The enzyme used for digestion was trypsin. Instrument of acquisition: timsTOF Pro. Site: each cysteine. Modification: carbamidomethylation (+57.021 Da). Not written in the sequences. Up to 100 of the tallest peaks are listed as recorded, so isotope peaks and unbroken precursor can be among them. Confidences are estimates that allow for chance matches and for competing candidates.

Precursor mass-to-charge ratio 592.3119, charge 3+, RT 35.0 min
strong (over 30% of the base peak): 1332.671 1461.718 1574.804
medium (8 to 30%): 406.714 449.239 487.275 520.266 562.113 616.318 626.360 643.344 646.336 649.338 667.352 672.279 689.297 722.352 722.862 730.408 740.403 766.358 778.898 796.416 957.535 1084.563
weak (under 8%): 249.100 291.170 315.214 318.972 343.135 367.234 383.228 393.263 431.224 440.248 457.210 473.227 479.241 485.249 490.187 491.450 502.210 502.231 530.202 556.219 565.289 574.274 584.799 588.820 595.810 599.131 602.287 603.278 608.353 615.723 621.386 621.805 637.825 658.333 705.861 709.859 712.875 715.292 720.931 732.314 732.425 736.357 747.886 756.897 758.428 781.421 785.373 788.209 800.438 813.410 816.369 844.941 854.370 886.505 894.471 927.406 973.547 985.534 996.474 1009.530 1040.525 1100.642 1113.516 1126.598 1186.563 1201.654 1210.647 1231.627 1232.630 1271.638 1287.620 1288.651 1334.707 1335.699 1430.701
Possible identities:
- SLLETEESRPIATGGSK, probability 99%
Modifications: none
Molecular formula: C74H127N21O29
Error: +1.7 ppm
Explained intensity: 47%
Backbone bonds with an ion: 10 of 16
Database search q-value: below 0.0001
Source protein: Si:ch211-156l18.7 (krt94, A0A8C9YBE5)
Marked peaks:
- y3, 291.170
- y5, 449.239
- y6, 520.266
- y8, 730.408
- y9, 886.505
- y10, 973.547
- y10++, 487.275
- y12, 1231.627
- y12++, 616.318
- y13, 1332.671
- y14, 1461.718
- y15, 1574.804
- y5-H2O, 431.224
- y11-H2O, 1084.563
- y13-NH3++, 658.333
- y14-H2O++, 722.352
- y15-H2O++, 778.898
- b13-NH3++, 705.861
- int. PIAT, 383.228
- int. PIATG, 440.248
- int. LETE, 473.227